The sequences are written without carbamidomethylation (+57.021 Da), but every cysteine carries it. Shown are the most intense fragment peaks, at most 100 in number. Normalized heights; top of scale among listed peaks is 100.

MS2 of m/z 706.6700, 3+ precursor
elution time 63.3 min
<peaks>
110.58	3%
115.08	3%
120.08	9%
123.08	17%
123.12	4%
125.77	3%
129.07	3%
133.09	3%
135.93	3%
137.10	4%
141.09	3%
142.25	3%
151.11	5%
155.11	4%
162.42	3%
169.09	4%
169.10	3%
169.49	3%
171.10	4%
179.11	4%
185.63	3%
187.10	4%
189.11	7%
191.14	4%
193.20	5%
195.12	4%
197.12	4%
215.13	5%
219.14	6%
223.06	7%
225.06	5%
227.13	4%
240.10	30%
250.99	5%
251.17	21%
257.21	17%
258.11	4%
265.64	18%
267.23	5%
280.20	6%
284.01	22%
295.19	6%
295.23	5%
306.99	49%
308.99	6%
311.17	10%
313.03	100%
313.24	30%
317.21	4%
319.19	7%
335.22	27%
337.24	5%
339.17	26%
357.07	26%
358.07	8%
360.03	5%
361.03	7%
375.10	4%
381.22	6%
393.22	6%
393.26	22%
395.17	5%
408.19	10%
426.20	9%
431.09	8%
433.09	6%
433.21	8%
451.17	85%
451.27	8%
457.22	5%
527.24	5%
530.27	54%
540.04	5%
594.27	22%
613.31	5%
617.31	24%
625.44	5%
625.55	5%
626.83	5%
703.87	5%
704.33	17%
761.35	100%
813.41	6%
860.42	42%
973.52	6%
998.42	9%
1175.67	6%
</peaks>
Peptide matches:
1) [Gln->pyro-Glu]-QQVSWEQEFLVGSSPGGSGR | 99%
Mods: cyclisation to pyroglutamate on the N-terminus
Precursor error: +3.2 ppm
Neutral mass: 2116.988 Da
Order taken from the database: Q1-Q2, W5-E8, F9-L10, G16-R20
Fragment ions: y5 433.21 | y6 530.27 | y6(2+) 265.64 | y7 617.31 | y8 704.33 | y9 761.35 | y10 860.42 | b2 240.10 | b3 339.17 | b4 426.20 | b8 998.42 | b4-H2O 408.19 | b5-H2O 594.27 | a3 311.17 | F immonium 120.08

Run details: The sample originates from Homo sapiens. Digestion was done with trypsin. Precursors were fragmented using HCD.